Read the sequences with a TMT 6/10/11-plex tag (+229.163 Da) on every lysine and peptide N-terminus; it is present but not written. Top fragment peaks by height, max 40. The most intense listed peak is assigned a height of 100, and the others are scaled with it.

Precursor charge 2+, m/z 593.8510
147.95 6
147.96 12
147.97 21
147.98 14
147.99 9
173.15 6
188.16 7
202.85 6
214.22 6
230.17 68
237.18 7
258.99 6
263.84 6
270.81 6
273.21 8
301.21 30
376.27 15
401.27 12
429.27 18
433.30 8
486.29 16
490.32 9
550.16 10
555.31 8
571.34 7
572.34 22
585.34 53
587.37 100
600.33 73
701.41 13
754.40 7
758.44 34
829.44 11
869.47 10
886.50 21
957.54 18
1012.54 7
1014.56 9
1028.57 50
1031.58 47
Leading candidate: AQGNPGGK
Certainty: 0.99
PTMs: only the fixed ones
Elemental formula: C45[13C]8H89N13[15N]2O15
Calculated mass: 1185.6872 Da
Mass error: +0.2 ppm
Explained intensity: 65%
Bond coverage: 7 of 7
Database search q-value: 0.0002
Protein match: LIM domain containing preferred translocation partner in lipoma (LPP, A0A8I3PMT1)
Location: 101-108
Protein's organism: Canis lupus
Observed mass: 1185.687 Da
Residues whose order the peaks leave open: none
Annotation: 230.17 [intact tag] | 273.21 [a(1)] | 301.21 [b(1)] | 376.27 [y(1)] | 401.27 [a(2)] | 429.27 [b(2)] | 433.30 [y(2)] | 486.29 [b(3)] | 490.32 [y(3)] | 572.34 [a(4)] | 585.34 [p-NH3^2] | 587.37 [y(4)] | 600.33 [b(4)] | 701.41 [y(5)] | 754.40 [b(6)] | 758.44 [y(6)] | 869.47 [y(7)-NH3] | 886.50 [y(7)]

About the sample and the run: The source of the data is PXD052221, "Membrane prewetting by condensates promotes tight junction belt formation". Organism: Canis lupus familiaris. Recorded for this sample: strain: MDCK-II. For digestion, trypsin was used. The data come from Orbitrap Fusion Lumos.